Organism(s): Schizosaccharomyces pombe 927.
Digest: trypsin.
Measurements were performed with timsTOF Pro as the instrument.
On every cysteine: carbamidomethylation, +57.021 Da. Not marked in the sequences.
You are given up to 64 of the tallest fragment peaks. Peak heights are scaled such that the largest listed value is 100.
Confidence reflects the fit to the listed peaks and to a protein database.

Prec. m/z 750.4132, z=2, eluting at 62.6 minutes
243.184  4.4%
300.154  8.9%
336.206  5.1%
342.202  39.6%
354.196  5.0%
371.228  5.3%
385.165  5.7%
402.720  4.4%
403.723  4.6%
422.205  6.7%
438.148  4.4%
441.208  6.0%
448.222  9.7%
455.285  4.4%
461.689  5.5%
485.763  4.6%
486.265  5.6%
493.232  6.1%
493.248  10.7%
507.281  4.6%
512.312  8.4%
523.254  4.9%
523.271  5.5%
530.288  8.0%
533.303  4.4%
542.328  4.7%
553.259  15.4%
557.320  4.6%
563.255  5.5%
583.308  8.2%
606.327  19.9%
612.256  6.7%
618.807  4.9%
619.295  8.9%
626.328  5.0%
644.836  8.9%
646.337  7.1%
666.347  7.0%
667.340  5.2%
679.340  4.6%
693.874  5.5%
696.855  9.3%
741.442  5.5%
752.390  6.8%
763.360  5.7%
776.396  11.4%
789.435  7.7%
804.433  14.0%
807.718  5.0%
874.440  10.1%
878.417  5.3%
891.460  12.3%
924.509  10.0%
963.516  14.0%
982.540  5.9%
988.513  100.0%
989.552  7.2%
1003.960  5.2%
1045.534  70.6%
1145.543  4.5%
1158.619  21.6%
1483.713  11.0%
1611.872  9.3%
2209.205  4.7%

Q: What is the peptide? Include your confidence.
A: IVEIGPSPTLAGM[Oxidation]AK (prob. 0.99)

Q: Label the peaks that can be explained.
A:
| m/z | ion |
|---|---|
| 300.154 | internal EIG |
| 342.202 | b3 |
| 354.196 | y7²⁺ |
| 402.720 | y8²⁺ |
| 422.205 | y4 |
| 455.285 | b4 |
| 485.763 | y10-H2O²⁺ |
| 486.265 | y10-H2O²⁺ M+1 |
| 493.248 | y5 |
| 512.312 | b5 |
| 523.271 | y11²⁺ |
| 542.328 | y6-CH4SO |
| 606.327 | y6 |
| 693.874 | y14²⁺ |
| 804.433 | y8 |
| 874.440 | y9-NH3 |
| 891.460 | y9 |
| 924.509 | y10-CH4SO |
| 988.513 | y10 |
| 989.552 | b10-H2O |
| 1045.534 | y11 |
| 1158.619 | y12 |

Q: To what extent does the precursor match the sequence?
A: The calculated m/z comes out at 750.4105, for an error of +3.6 ppm.

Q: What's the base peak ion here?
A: That's y10 at m/z 988.513, in other words the last 10 residues (PSPTLAGMAK), charge 1+.

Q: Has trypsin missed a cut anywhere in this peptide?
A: None present.

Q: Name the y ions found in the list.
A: y4, y5, y6, y7, y8, y9, y10, y11, y12 and y14.